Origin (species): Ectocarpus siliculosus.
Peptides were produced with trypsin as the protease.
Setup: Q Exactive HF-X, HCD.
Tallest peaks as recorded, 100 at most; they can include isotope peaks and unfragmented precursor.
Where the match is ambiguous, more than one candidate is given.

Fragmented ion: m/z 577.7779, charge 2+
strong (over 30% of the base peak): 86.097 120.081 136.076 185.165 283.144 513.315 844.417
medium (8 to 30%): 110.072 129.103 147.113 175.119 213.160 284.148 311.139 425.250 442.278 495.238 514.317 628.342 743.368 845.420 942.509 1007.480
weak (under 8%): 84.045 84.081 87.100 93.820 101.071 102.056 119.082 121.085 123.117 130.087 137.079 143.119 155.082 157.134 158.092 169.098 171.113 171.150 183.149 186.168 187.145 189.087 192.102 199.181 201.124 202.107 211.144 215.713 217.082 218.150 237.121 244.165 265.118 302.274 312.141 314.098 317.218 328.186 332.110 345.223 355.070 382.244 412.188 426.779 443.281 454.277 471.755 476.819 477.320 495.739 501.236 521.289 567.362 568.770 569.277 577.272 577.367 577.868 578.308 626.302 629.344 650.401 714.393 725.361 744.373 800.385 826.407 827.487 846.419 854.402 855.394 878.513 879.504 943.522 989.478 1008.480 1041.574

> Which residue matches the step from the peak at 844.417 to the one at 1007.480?
The distance between the peaks is 163.063, which fits the residue mass of tyrosine (Y), 163.063.

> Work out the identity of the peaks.
175.12	y1
345.22	y3
442.28	y4
513.32	y5
628.34	y6
743.37	y7
844.42	y8
1007.48	y9
311.14	b2
412.19	b3
158.09	y1-NH3
425.25	y4-NH3
725.36	y7-H2O
826.41	y8-H2O
989.48	y9-H2O
495.24	y9-H2O 2+
283.14	a2
568.77	precursor-H2O 2+
143.12	internal GL-CO
155.08	internal PG
169.10	internal AP
171.11	internal GL
189.09	internal TD-CO
217.08	internal TD
265.12	internal YT
314.10	internal TDD-H2O
332.11	internal TDD
86.10	L/I immonium
120.08	F immonium
136.08	Y immonium
87.10	L/I immonium isotope
121.09	F immonium isotope
137.08	Y immonium isotope
284.15	a2 isotope
312.14	b2 isotope
443.28	y4 isotope
495.74	y9-H2O 2+ isotope
514.32	y5 isotope
629.34	y6 isotope
744.37	y7 isotope
845.42	y8 isotope
846.42	y8 2nd isotope
1008.48	y9 isotope

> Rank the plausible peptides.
{"FYTDDAPGLR": 0.99}
Probably co-isolated: LVDLM[Oxidation]LHVAK [z=2] - y1 147.11, b2 213.16, y2 218.15, y3 317.22, b3 328.19, y4 454.28, y5 567.36, y6 714.39, y7 827.49, y8 942.51, y9 1041.57